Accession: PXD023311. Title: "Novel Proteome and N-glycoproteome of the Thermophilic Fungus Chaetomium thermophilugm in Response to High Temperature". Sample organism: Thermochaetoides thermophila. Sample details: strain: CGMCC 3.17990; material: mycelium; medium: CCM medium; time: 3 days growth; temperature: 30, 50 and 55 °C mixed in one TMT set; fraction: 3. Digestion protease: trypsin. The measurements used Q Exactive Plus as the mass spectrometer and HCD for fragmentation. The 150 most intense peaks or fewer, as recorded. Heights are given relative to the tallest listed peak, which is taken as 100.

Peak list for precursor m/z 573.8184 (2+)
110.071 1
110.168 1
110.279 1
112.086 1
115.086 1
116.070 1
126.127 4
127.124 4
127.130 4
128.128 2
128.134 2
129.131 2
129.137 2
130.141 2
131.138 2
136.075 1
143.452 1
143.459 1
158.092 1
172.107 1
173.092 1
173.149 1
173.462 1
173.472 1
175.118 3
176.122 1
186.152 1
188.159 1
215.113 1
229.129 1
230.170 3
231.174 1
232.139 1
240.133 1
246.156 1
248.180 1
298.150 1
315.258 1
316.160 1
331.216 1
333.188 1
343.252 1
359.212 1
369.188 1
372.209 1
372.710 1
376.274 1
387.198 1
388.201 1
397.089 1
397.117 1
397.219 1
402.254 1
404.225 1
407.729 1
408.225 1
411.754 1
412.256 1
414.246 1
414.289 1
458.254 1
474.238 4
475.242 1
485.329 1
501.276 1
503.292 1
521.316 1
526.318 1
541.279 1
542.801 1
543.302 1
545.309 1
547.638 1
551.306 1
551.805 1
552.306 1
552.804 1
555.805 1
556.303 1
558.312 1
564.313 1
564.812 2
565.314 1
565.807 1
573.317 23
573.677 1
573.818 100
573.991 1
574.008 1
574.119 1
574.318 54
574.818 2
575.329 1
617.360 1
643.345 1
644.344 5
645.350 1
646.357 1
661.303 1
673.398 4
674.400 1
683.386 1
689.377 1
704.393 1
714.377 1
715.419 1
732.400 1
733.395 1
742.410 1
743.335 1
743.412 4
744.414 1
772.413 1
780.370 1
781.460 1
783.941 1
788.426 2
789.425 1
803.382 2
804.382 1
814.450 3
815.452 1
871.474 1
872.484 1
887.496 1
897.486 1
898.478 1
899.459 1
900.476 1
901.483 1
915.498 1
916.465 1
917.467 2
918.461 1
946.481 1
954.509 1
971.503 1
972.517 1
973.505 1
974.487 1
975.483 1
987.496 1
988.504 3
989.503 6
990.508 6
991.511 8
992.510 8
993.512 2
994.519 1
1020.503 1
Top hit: (+229.16)-EDVAVATGR, probability 0.99
Modifications: a TMT 6/10/11-plex tag on the N-terminus
Share of listed intensity explained: 54%
Bonds covered: 7 of 8
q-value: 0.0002
Species: Chaetomium thermophilum
Stretches of unproven order: V3-A4
Interpreted peaks:
573.82,precursor++
644.34,b4
673.40,y7
743.41,b5
474.24,b2
127.13,tag reporter
127.12,tag reporter
126.13,tag reporter
230.17,cleaved tag
175.12,y1
814.45,b6
128.13,tag reporter
788.43,y8
128.13,tag reporter
129.14,tag reporter
131.14,tag reporter
129.13,tag reporter
564.81,precursor-H2O++
130.14,tag reporter
674.40,y7 M+1
158.09,y1-NH3
645.35,b4 M+1
316.16,y3-NH3
815.45,b6 M+1
744.41,b5 M+1
359.21,b1
565.31,precursor-H2O++ M+1
215.11,y2-NH3
972.52,b8
475.24,b2 M+1
789.43,y8 M+1
331.22,a1
404.23,y4
915.50,b7
387.20,y4-NH3
112.09,imm(R-NH3)
715.42,a5
232.14,y2
897.49,b7-H2O
503.29,y5
333.19,y3
954.51,b8-H2O
176.12,y1 M+1
545.31,a3
646.36,b4 M+2
887.50,a7
388.20,y4-NH3 M+1
231.17,cleaved tag M+1